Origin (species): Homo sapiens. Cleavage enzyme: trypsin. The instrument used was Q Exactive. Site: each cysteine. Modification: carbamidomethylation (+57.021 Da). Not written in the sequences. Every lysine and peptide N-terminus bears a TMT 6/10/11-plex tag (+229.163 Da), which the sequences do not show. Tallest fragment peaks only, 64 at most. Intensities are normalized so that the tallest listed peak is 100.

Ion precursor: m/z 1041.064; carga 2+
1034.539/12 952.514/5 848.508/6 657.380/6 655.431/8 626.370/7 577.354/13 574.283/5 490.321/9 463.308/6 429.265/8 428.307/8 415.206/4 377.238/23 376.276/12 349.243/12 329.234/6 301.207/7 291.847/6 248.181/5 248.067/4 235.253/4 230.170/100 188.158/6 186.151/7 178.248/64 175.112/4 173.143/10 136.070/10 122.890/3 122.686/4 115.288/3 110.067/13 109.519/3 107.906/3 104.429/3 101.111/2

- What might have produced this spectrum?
  FISLASLEYSDYSK (99%)

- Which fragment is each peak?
  cleaved tag: 230.170
a1: 349.243
y1: 376.276
b1: 377.238
y2: 463.308
b2: 490.321
b3: 577.354
y3: 626.370
b6: 848.508

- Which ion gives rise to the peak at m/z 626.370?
  The signal at m/z 626.370 corresponds to y3, namely the last 3 residues (YSK), charge 1+.

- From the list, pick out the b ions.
  b1, b2, b3 and b6.